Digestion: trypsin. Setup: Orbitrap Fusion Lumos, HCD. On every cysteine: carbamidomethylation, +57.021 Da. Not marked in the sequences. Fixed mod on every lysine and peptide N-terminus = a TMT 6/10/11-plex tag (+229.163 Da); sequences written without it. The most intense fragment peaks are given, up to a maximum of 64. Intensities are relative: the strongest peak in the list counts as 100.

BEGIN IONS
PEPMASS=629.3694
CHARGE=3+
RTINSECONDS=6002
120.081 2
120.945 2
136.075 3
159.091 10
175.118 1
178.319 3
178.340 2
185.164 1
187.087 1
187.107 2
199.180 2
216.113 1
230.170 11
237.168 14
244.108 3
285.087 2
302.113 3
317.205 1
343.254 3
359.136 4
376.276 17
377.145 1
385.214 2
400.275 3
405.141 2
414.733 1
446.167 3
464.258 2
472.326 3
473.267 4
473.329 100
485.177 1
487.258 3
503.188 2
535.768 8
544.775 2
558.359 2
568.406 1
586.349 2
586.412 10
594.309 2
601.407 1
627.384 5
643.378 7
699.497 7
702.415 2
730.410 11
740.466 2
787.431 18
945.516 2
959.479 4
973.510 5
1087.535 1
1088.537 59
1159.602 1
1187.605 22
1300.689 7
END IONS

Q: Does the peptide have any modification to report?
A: Negative.

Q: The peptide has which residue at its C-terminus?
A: Residue: lysine (K).

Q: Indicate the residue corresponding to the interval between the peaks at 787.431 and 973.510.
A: Delta = 186.079; match: tryptophan (W) (residue mass 186.079).

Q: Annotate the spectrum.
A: 376.276 (y1 +K); 473.329 (y2 +P); 237.168 (y2^2+); 586.412 (y3 +L); 699.497 (y4 +L); 343.254 (b1 +L); 400.275 (b2 +G); 643.378 (b4 +WG); 730.410 (b5 +S); 787.431 (b6 +G); 973.510 (b7 +W); 1088.537 (b8 +D); 1187.605 (b9 +V); 1300.689 (b10 +L); 568.406 (y3-H2O); 558.359 (a3); 702.415 (a5); 945.516 (a7); 216.113 (int GW-CO); 244.108 (int GW); 302.113 (int WD); 359.136 (int GWD); 446.167 (int SGWD); 159.091 (imm. W); 230.170 (whole tag)

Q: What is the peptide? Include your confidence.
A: LGWGSGWDVLLPK
How sure: very high, 99%
Other possibilities: none in contention

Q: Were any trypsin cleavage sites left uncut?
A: No site was missed.

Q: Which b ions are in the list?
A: b1, b2, b4, b5, b6, b7, b8, b9 and b10.

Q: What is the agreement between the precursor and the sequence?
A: Computed m/z 629.3695, giving -0.2 ppm error.